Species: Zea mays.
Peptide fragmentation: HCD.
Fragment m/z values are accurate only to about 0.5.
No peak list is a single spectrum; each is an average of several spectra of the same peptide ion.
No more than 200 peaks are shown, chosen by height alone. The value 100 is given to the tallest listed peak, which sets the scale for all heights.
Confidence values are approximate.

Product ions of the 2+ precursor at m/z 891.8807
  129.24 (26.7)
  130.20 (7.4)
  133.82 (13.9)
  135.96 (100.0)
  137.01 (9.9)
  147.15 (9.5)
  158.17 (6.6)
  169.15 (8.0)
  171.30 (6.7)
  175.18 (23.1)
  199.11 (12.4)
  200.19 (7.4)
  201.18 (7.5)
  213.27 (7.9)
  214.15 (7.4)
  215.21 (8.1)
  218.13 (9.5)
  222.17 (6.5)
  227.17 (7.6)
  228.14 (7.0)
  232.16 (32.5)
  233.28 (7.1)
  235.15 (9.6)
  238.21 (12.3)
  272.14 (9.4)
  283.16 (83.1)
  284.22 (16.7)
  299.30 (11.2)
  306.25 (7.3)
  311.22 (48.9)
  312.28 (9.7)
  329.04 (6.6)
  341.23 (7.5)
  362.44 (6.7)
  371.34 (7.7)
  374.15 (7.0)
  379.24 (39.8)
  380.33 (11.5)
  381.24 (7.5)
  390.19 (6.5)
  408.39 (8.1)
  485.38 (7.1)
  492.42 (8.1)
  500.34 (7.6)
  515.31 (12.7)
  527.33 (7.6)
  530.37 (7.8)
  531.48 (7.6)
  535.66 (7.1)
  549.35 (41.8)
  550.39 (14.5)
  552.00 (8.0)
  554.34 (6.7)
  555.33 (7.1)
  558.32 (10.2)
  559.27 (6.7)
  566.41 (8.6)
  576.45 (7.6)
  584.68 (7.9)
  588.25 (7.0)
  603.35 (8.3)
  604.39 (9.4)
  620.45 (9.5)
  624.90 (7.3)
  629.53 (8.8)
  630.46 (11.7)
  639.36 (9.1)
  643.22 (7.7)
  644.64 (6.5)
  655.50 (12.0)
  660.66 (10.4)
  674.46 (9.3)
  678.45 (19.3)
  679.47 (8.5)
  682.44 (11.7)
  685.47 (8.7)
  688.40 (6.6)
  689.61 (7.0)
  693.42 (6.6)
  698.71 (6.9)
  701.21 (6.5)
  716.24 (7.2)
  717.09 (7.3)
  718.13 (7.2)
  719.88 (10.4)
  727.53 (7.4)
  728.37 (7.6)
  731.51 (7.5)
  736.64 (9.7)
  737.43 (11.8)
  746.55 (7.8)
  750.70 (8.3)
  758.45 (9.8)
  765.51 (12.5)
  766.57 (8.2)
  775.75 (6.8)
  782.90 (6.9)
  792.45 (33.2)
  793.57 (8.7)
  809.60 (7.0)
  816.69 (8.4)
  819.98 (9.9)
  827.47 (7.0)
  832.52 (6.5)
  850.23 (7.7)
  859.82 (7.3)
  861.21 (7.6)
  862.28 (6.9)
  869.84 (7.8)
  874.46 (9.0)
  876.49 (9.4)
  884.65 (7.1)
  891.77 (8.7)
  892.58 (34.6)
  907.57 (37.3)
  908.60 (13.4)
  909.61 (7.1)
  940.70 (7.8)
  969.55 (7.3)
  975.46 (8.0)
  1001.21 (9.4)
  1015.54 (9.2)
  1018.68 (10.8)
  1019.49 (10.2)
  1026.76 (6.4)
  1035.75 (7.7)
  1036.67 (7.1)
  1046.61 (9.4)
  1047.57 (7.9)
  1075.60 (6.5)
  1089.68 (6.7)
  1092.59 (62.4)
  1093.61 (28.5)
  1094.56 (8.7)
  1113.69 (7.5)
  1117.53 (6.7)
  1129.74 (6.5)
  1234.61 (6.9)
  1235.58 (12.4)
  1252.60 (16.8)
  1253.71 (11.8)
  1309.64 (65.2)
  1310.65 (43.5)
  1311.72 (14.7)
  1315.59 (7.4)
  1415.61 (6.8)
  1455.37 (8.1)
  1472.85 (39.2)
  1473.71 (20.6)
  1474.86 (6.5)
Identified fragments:
ion	m/z
y1	175.18
y2	232.16
y3	379.24
y4	492.42
y5	549.35
y6	678.45
y7	792.45
y8	907.57
y10	1092.59
y11	1252.60
y12	1309.64
y12++	655.50
y13	1472.85
b2	311.22
b7	876.49
y1-NH3	158.17
y2-NH3	215.21
y10-NH3	1075.60
y11-NH3	1235.58
a2	283.16
Imm-Y	135.96
y3 isotope	380.33
y5 isotope	550.39
y6 isotope	679.47
y7 isotope	793.57
y8 isotope	908.60
y10 isotope	1093.61
y11 isotope	1253.71
y12 isotope	1310.65
y13 isotope	1473.71
Possible identities:
#1 FYYGC[Carbamidomethyl]GQDNEGLFGR (99%)
Mods: carbamidomethylation on C5
Chemical formula: C79H107N21O25S
Calculated mass: 1781.7468 Da
Order not shown by the fragments: F1-Y2, G6-Q7